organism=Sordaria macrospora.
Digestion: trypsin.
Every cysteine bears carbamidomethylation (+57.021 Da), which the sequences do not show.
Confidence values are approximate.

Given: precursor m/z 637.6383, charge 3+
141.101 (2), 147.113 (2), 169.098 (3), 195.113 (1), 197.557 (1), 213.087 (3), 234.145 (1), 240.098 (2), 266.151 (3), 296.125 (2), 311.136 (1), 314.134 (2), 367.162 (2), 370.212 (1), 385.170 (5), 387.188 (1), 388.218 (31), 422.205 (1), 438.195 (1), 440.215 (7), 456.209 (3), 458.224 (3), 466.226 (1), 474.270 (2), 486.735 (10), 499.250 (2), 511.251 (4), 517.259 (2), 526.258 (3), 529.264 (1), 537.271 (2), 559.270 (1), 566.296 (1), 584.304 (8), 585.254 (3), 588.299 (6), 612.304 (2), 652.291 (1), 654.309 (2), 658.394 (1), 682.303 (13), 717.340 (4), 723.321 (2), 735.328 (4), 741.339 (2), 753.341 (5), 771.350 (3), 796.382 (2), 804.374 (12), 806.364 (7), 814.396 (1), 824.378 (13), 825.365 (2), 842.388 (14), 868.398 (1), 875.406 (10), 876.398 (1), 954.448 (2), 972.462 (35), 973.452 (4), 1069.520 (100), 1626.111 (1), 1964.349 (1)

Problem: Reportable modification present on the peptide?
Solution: No.

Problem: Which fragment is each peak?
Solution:
147.113 → y1
234.145 → y2
388.218 → y4
517.259 → y5
588.299 → y6
717.340 → y7
804.374 → y8
875.406 → y9
972.462 → y10
486.735 → y10^2
1069.520 → y11
387.188 → b3
458.224 → b4
771.350 → b7
842.388 → b8
370.212 → y4-H2O
499.250 → y5-H2O
954.448 → y10-H2O
526.258 → y11-H2O^2
612.304 → y13-H2O^2
440.215 → b4-H2O
537.271 → b5-H2O
652.291 → b6-H2O
753.341 → b7-H2O
824.378 → b8-H2O
825.365 → b8-NH3
814.396 → a8
141.101 → int. AP-CO
169.098 → int. AP
195.113 → int. PP
213.087 → int. PD
266.151 → int. APP
296.125 → int. PDT-H2O
314.134 → int. PDT
385.170 → int. APDT
456.209 → int. PASEA
585.254 → int. PASEAE

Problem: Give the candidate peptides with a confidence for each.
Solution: EEKAPDTAPPASEAEPGSK
Confidence: very high, 99%